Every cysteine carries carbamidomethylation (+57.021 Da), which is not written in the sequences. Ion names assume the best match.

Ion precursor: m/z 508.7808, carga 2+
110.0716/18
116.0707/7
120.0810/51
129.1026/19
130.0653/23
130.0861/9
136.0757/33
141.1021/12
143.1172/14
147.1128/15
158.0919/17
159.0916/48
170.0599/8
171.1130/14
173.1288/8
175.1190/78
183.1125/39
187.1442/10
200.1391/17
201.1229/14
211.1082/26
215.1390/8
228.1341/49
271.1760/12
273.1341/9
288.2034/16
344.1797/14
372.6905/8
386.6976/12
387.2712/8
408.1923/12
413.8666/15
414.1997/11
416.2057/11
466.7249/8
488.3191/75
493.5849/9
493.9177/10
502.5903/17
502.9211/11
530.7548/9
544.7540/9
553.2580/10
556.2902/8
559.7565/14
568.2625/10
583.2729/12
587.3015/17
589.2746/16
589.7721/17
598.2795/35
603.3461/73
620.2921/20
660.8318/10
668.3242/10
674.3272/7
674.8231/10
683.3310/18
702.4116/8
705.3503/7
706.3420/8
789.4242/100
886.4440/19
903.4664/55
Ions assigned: y1-NH3 = 158.09 | immonium W = 159.09 | TV-CO internal = 173.13 | y1 = 175.12 | TV-H2O internal = 183.11 | a2 = 200.14 | TV internal = 201.12 | b2-NH3 = 211.11 | b2 = 228.13 | y2-NH3 = 271.18 | y2 = 288.20 | y3 = 387.27 | y4 = 488.32 | y5 = 603.35 | y6 = 789.42 | y7-NH3 = 886.44 | y7 = 903.47
Assignment: INWDTVLR 99%
Calculated mass: 1015.5451 Da; Error: +1.9 ppm; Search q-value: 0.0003; Protein match: asparaginase (lpp60, A0A1S3SNY5); Neutral mass: 1015.547 Da; Order taken from the database: none

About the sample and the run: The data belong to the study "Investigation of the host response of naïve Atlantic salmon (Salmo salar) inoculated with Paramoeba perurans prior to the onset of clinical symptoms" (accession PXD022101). The material is from Salmo salar. Conditions of this sample: material: blood serum. Protein digestion was performed with trypsin. MS/MS on Q Exactive, fragmentation by HCD.